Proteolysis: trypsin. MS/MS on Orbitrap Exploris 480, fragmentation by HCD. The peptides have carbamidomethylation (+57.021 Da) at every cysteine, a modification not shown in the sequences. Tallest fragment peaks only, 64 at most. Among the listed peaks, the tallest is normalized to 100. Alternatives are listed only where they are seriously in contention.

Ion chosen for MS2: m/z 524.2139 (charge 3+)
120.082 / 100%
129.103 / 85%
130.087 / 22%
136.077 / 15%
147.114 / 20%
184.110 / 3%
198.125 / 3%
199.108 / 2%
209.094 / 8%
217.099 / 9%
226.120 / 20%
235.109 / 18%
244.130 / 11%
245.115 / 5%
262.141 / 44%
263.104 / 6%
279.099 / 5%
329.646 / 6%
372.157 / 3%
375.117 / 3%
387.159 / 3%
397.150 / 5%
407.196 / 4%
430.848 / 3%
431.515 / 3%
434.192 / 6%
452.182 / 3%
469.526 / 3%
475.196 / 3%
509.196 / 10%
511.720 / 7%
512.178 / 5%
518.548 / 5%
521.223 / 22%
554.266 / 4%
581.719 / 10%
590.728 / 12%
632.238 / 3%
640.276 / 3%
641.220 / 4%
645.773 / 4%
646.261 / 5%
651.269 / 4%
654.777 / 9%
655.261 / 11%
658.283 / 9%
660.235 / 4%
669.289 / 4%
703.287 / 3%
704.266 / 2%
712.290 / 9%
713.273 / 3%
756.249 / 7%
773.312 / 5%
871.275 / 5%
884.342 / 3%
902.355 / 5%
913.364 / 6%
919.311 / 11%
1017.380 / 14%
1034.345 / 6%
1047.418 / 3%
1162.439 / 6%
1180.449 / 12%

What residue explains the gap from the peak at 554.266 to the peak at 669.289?
Peak-to-peak difference 115.023; matches aspartate (D), residue mass 115.027.

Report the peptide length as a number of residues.
13 residues in total.

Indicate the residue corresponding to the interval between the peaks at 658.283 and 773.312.
That is a gap of 115.029, so it matches aspartate (D) (residue mass 115.027).

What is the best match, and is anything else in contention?
* FDKYDEDHSGDDK: confident

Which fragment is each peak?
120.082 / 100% [immonium F]
129.103 / 85% [y1-H2O+]
130.087 / 22% [y1-NH3+]
136.077 / 15% [immonium Y]
147.114 / 20% [y1+]
184.110 / 3% [?]
198.125 / 3% [?]
199.108 / 2% [?]
209.094 / 8% [?]
217.099 / 9% [?]
226.120 / 20% [?]
235.109 / 18% [a2+]
244.130 / 11% [y2-H2O+]
245.115 / 5% [y2-NH3+]
262.141 / 44% [y2+]
263.104 / 6% [b2+]
279.099 / 5% [internal-YD]
329.646 / 6% [y6++]
372.157 / 3% [?]
375.117 / 3% [internal-SGDD]
387.159 / 3% [y7++]
397.150 / 5% [internal-DHSG]
407.196 / 4% [internal-DKY]
430.848 / 3% [?]
431.515 / 3% [?]
434.192 / 6% [y4+]
452.182 / 3% [?]
469.526 / 3% [?]
475.196 / 3% [y12+++]
509.196 / 10% [y9++]
511.720 / 7% [?]
512.178 / 5% [?]
518.548 / 5% [precursor-NH3+++]
521.223 / 22% [y5+]
554.266 / 4% [b4+]
581.719 / 10% [y10-H2O++]
590.728 / 12% [y10++]
632.238 / 3% [?]
640.276 / 3% [y6-H2O+]
641.220 / 4% [?]
645.773 / 4% [y11-H2O++]
646.261 / 5% [y11-NH3++]
651.269 / 4% [?]
654.777 / 9% [y11++]
655.261 / 11% [b11++]
658.283 / 9% [y6+]
660.235 / 4% [?]
669.289 / 4% [b5+]
703.287 / 3% [y12-H2O++]
704.266 / 2% [?]
712.290 / 9% [y12++]
713.273 / 3% [?]
756.249 / 7% [?]
773.312 / 5% [y7+]
871.275 / 5% [?]
884.342 / 3% [y8-H2O+]
902.355 / 5% [y8+]
913.364 / 6% [b7+]
919.311 / 11% [?]
1017.380 / 14% [y9+]
1034.345 / 6% [?]
1047.418 / 3% [?]
1162.439 / 6% [y10-H2O+]
1180.449 / 12% [y10+]